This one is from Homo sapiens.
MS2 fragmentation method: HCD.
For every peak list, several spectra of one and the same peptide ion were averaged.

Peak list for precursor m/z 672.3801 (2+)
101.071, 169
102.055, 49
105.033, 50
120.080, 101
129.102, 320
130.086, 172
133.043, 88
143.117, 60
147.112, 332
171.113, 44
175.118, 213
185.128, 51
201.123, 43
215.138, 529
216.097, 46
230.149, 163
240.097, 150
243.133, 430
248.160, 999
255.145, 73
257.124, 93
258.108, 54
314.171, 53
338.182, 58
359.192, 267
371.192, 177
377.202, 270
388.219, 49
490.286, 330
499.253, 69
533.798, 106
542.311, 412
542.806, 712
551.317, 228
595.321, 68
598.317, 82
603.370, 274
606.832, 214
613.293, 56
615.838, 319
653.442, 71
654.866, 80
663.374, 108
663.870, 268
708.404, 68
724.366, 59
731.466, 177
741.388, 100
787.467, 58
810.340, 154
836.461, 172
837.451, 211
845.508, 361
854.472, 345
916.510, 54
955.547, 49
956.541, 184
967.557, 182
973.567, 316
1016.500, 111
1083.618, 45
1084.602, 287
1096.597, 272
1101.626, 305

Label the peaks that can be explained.
y1 147.112 | y2 248.160 | y3 377.202 | y4 490.286 | y5 603.370 | y6 731.466 | y7 845.508 | y8 973.567 | y9 1101.626 | y9 2+ 551.317 | y10 2+ 615.838 | b2 243.133 | b3 371.192 | b4 499.253 | b5 613.293 | b6 741.388 | b7 854.472 | b8 967.557 | b9 1096.597 | y1-H2O 129.102 | y1-NH3 130.086 | y2-H2O 230.149 | y3-H2O 359.192 | y8-NH3 956.541 | y9-H2O 1083.618 | y9-NH3 1084.602 | y9-H2O 2+ 542.311 | y9-NH3 2+ 542.806 | y10-H2O 2+ 606.832 | b6-NH3 724.366 | b7-H2O 836.461 | b7-NH3 837.451 | a2 215.138 | parent-H2O 2+ 663.374 | parent-NH3 2+ 663.870 | EQ-H2O internal 240.097 | QQ internal 257.124 | EQ internal 258.108 | imm. Q 101.071 | imm. E 102.055

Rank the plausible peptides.
  LEQQNKLLETK	very high, 99%

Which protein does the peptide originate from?
Keratin, type II cytoskeletal 7 (KRT7, P08729), residues 112 to 122; the same sequence is also encoded elsewhere (other genes: 5).

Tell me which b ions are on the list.
b2, b3, b4, b5, b6, b7, b8 and b9.